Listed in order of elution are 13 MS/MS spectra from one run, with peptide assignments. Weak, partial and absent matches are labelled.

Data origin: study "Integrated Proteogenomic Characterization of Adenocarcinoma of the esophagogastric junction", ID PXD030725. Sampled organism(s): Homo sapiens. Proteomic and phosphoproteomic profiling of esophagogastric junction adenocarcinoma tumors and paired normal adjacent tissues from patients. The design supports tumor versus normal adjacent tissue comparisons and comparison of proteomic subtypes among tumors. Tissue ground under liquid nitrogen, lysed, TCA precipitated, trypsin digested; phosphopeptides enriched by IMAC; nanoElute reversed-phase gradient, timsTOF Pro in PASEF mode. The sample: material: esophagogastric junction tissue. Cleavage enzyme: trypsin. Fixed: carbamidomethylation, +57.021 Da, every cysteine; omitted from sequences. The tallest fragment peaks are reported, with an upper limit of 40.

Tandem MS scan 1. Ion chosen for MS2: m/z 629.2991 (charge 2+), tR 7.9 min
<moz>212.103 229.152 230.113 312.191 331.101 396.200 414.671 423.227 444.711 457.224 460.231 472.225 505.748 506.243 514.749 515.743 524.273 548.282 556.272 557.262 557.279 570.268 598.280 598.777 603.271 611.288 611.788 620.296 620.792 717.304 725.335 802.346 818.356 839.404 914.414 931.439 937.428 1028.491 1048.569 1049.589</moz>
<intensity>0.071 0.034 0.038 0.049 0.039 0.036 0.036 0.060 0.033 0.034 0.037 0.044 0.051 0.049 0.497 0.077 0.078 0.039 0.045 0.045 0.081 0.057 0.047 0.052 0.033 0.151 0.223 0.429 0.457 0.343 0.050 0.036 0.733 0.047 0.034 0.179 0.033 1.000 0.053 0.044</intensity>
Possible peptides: {"QTPLTCSGHTR": "confident, 99%"}
PTMs: only the fixed ones; Backbone bonds with an ion: 5 of 10
Fragment ions:
- y5, 557.28
- y6, 717.30
- y7, 818.36
- y8, 931.44
- y9, 1028.49
- y9^2, 514.75
- b2, 230.11
- y3-NH3, 396.20
- y8-NH3, 914.41
- y9-H2O^2, 505.75
- y10-H2O^2, 556.27
- b2-H2O, 212.10
- b4-NH3, 423.23
- b5-NH3, 524.27
- precursor-H2O^2, 620.30
- precursor-NH3^2, 620.79
- int TPL, 312.19
- int PLTC, 472.23

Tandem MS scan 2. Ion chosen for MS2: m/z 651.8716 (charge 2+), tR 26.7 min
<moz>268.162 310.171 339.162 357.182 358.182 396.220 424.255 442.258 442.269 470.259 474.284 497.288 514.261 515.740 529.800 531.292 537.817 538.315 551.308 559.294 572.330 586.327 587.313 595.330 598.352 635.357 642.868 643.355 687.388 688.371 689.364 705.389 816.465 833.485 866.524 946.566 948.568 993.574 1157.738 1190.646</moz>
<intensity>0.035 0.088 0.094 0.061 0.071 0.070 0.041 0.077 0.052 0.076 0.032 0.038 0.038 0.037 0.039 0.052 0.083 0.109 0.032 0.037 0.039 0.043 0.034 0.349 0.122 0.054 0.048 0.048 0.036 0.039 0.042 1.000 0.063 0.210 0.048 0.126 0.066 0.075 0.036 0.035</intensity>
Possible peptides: {"LN[Deamidated]QLKPGLQYK": "fairly confident, 95%", "LNQ[Deamidated]LKPGLQYK": "doubtful, 5%"}
PTMs: deamidation on N2; Backbone bonds with an ion: 6 of 10
Fragment ions, assuming the first:
- y2, 310.17
- y6, 705.39
- y7, 833.49
- y8, 946.57
- y9^2, 537.82
- y10^2, 595.33
- b4, 470.26
- b5, 598.35
- b9, 993.57
- b9^2, 497.29
- y6-NH3, 688.37
- y7-NH3, 816.47
- b3-H2O, 339.16
- b8-H2O^2, 424.26
- precursor-H2O^2, 642.87
- precursor-NH3^2, 643.36
- int PGL, 268.16
- int PGLQ, 396.22
- y9^2 iso1, 538.32

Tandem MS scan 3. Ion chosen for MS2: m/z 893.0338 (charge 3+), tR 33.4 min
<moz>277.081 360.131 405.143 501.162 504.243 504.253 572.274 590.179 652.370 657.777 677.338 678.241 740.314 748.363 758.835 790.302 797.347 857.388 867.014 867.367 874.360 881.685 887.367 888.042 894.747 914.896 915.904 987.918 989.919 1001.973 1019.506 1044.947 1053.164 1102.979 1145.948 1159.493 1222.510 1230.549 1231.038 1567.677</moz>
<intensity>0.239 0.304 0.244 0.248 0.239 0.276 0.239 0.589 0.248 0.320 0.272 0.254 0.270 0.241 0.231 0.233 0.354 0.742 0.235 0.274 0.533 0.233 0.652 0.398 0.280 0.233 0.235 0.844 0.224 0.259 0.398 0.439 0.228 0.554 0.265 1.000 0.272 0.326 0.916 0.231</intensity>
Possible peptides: {"GCAADDIM[Oxidation]DPTSLAETQEDHN[Deamidated]GGQK": "tentative, 55%"}
Fragment ions:
- y5, 504.24
- y12^2, 657.78
- y18^2, 987.92
- y21^2, 1159.49
- y23^2, 1230.55
- b4, 360.13
- b6, 590.18
- y8-H2O, 867.37
- precursor-NH3^3, 887.37

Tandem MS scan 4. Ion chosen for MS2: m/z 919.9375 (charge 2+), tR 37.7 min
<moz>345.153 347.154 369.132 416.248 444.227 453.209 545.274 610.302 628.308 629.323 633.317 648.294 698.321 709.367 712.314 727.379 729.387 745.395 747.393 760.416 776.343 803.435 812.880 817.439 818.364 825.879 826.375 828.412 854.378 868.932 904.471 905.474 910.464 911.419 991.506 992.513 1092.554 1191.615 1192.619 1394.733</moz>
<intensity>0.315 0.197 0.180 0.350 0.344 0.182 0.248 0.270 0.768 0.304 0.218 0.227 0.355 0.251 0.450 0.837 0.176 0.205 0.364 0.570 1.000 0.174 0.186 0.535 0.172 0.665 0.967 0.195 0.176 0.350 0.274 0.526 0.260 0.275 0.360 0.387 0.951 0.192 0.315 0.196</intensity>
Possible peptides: {"HIDSAHLYNNEEQVGL": "leaning, 75%"}
Fragment ions:
- y4, 416.25
- b4, 453.21
- b12^2, 712.31
- b13^2, 776.34
- b14^2, 825.88
- b15^2, 854.38
- precursor-NH3^2, 911.42
- b14^2 iso1, 826.38

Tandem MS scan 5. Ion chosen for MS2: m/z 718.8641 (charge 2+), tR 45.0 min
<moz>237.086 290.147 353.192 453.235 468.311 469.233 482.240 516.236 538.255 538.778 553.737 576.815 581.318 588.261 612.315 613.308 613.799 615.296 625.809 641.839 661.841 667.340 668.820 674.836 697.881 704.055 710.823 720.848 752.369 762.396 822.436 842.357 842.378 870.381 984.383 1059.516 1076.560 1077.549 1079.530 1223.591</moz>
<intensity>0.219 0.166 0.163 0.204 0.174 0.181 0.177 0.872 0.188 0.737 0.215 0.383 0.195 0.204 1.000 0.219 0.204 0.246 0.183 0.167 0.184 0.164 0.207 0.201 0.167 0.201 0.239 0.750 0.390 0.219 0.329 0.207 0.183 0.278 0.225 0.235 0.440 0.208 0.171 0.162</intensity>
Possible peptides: {"NVFPNLHVPEDR": "confident, 99%"}
PTMs: none; Backbone bonds with an ion: 7 of 11
Fragment ions:
- y2, 290.15
- y4, 516.24
- y6, 752.37
- y9, 1076.56
- y9^2, 538.78
- y10^2, 612.32
- y11^2, 661.84
- b7, 822.44
- y9-NH3, 1059.52

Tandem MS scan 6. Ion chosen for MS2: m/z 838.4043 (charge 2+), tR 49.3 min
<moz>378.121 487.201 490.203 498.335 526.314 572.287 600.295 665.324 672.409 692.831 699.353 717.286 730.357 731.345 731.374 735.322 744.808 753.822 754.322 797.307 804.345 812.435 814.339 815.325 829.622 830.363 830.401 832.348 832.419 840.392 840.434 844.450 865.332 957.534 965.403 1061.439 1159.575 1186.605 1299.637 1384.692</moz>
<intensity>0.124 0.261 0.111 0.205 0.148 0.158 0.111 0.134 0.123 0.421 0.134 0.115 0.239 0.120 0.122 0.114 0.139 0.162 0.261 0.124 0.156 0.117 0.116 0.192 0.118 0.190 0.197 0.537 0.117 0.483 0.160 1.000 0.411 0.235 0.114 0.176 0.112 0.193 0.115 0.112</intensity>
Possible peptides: {"SECLN[Deamidated]NIGDSSPLIR": "leaning, 75%", "SECLNN[Deamidated]IGDSSPLIR": "doubtful, 15%"}
Fragment ions, assuming the first:
- y4, 498.34
- y6, 672.41
- y8, 844.45
- y9, 957.53
- y11, 1186.61
- y13^2, 730.36
- b4, 490.20
- b7, 832.35
- b7-H2O, 814.34
- b7-NH3, 815.33

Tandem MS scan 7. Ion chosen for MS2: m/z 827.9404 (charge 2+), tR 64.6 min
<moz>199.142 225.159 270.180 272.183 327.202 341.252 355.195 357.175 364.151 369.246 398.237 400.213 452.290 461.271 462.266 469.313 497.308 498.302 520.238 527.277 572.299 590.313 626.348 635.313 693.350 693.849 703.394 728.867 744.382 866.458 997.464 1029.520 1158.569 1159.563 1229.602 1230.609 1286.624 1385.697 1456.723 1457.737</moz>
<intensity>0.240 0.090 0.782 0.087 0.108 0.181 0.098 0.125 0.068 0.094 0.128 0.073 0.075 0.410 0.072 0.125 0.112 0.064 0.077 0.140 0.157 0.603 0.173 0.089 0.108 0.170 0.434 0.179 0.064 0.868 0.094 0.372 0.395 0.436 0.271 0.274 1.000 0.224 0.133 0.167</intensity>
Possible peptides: {"VVAVGAEYYLESLNK": "confident, 99%"}
PTMs: none; Backbone bonds with an ion: 10 of 14
Fragment ions:
- y4, 461.27
- y5, 590.31
- y6, 703.39
- y7, 866.46
- y8, 1029.52
- y9, 1158.57
- y10, 1229.60
- y11, 1286.62
- y12, 1385.70
- y12^2, 693.35
- y13, 1456.72
- y13^2, 728.87
- b2, 199.14
- b3, 270.18
- b4, 369.25
- b6, 497.31
- b7, 626.35
- y5-H2O, 572.30
- a4, 341.25
- a6, 469.31
- int VAVG, 327.20
- int VGAE, 357.18
- int AEY, 364.15
- y12^2 iso1, 693.85
- y9 iso1, 1159.56
- y10 iso1, 1230.61
- y13 iso1, 1457.74

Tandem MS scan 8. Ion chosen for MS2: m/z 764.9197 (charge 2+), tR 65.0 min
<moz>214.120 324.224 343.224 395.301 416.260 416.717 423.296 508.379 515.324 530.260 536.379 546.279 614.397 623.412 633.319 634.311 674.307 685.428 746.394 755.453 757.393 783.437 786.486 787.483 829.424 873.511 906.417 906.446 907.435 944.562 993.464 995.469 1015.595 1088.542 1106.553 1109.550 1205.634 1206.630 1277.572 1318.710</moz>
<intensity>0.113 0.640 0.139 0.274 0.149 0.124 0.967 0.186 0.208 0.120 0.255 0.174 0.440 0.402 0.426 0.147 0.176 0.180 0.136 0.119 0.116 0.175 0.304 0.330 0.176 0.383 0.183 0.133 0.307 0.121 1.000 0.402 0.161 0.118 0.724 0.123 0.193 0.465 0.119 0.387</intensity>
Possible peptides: {"PLLVLSCISQGDVK": "confident, 99%"}
PTMs: only the fixed ones; Backbone bonds with an ion: 8 of 13
Fragment ions:
- y5, 546.28
- y6, 633.32
- y7, 746.39
- y8, 906.45
- y9, 993.46
- y10, 1106.55
- y11, 1205.63
- y12, 1318.71
- b3, 324.22
- b4, 423.30
- b5, 536.38
- b6, 623.41
- b7, 783.44
- y10-H2O, 1088.54
- a4, 395.30

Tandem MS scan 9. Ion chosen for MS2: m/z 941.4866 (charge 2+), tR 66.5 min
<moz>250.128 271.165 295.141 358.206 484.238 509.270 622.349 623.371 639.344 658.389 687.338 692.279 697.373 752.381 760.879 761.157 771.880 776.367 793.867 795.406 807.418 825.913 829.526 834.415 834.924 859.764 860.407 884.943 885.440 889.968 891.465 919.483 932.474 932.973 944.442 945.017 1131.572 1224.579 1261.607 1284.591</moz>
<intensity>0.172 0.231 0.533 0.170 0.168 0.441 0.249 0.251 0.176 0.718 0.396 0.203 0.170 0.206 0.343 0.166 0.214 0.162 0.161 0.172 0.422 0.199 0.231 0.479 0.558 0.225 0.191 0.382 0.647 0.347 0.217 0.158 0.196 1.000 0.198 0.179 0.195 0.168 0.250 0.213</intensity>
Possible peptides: {"LTFFLEDDDKLEQIR": "fairly confident, 95%"}
PTMs: none; Backbone bonds with an ion: 7 of 14
Fragment ions:
- y5, 658.39
- y9, 1131.57
- y11^2, 687.34
- y12^2, 760.88
- y13^2, 834.42
- y14^2, 884.94
- b4, 509.27
- b5, 622.35
- b10, 1224.58
- y12-NH3^2, 752.38
- y13-NH3^2, 825.91
- precursor-H2O^2, 932.47
- precursor-NH3^2, 932.97
- int FF, 295.14
- y14^2 iso1, 885.44

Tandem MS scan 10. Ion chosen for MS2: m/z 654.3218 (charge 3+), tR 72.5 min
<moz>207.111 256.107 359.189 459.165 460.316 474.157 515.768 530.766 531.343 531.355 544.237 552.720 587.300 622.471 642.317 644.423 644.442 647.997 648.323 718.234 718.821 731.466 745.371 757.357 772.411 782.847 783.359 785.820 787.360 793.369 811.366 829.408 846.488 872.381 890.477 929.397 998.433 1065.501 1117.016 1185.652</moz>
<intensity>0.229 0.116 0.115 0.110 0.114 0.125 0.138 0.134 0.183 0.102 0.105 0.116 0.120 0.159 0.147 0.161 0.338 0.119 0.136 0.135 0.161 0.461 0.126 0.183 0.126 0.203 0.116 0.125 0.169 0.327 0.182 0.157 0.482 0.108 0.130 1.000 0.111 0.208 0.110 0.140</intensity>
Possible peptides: {"IVHYEDDGWDSLTGLLK": "confident, 99%"}
PTMs: none; Backbone bonds with an ion: 8 of 16
Fragment ions:
- y5, 531.36
- y6, 644.44
- y7, 731.47
- y8, 846.49
- b5, 642.32
- b6, 757.36
- b7, 872.38
- b8, 929.40
- precursor-H2O^3, 648.32

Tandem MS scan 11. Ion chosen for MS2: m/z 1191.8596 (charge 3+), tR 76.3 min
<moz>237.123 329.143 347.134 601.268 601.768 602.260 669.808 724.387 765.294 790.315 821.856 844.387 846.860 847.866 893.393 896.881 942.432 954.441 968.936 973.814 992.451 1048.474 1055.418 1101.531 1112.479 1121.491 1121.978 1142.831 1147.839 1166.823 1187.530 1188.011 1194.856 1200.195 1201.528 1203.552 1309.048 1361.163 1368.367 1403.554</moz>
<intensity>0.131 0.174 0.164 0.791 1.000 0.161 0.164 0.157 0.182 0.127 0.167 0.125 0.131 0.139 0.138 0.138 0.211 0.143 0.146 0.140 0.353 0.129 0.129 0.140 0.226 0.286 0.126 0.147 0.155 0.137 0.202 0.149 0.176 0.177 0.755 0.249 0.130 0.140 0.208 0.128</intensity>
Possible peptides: {"[Delta:H(2)C(2)]-LGLGIDEDDPTADDTSAAVTEEMPPLEGDDDTSR": "doubtful, 25%"}
Fragment ions:
- y7, 765.29
- y11, 1201.53
- y11^2, 601.27
- b7, 724.39
- b9, 954.44
- y11^2 iso1, 601.77

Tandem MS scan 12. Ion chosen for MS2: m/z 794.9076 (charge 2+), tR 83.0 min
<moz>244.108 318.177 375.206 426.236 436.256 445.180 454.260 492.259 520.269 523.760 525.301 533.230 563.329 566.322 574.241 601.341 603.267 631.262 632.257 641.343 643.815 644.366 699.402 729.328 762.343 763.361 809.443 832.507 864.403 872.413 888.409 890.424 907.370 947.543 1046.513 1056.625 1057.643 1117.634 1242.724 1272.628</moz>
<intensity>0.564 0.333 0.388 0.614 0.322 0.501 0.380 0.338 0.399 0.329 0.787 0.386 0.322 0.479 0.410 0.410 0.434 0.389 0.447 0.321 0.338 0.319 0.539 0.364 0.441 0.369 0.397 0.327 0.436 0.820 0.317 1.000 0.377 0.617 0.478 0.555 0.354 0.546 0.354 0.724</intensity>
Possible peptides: {"LTAASVGVQGSGWGWL": "fairly confident, 90%"}
PTMs: none; Backbone bonds with an ion: 5 of 15
Fragment ions:
- y2, 318.18
- y3, 375.21
- y7, 762.34
- y8, 890.42
- y10, 1046.51
- b8, 699.40
- y8-H2O, 872.41
- b5-H2O, 426.24
- b6-H2O, 525.30
- b9-H2O, 809.44

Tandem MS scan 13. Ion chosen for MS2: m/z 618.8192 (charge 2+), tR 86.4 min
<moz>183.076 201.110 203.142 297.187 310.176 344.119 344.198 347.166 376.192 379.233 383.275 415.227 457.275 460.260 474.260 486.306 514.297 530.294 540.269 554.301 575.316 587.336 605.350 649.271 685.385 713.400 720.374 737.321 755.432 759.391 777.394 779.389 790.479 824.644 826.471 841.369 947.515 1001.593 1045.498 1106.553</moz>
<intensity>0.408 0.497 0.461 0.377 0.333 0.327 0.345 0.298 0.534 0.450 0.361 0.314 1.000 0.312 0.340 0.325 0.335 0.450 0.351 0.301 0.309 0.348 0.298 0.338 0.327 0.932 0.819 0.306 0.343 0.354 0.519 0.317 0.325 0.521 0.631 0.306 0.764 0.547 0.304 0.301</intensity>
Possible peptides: {"AQFIGPLVFGGM": "leaning, 75%"}
Fragment ions:
- y7, 720.37
- y8, 777.39
- b3, 347.17
- b4, 460.26
- b8, 826.47
- b2-NH3, 183.08